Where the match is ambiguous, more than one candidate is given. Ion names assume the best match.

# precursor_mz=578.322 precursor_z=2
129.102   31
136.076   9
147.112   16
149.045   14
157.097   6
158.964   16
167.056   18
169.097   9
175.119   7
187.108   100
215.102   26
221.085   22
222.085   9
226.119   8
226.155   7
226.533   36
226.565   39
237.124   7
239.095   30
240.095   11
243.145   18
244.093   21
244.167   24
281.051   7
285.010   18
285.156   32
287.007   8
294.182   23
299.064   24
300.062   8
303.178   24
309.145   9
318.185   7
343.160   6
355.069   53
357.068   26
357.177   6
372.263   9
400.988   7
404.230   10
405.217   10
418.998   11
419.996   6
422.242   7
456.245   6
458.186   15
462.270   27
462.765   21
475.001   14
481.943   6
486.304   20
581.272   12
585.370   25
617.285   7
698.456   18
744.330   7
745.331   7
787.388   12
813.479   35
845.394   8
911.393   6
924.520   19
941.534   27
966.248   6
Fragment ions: y1-H2O = 129.102, y1 = 147.112, a2 = 187.108, b2 = 215.102, y2-H2O = 226.155, y2 = 244.167, b3 = 343.160, internal-QDL = 357.177, y3 = 372.263, internal-VQDL = 456.245, b4 = 458.186, y8-H2O(2+) = 462.270, y8-NH3(2+) = 462.765, y4 = 486.304, y5 = 585.370, y6 = 698.456, y7 = 813.479, y8-NH3 = 924.520, y8 = 941.534
Interpretation: DVQDLVNKPK, probability 99%
Modifications: none | Elemental formula: C50H86N14O17 | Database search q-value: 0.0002 | Protein: Linoleate diol synthase (FOMPIDRAFT_99109, S8FQU7) | Protein positions: 894-903 | Observed mass: 1154.629 Da

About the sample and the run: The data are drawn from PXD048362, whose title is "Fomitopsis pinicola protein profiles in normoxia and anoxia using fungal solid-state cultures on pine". This sample is of Fomitopsis pinicola origin. Protein digestion was performed with trypsin. Spectrometer: Orbitrap Exploris 480.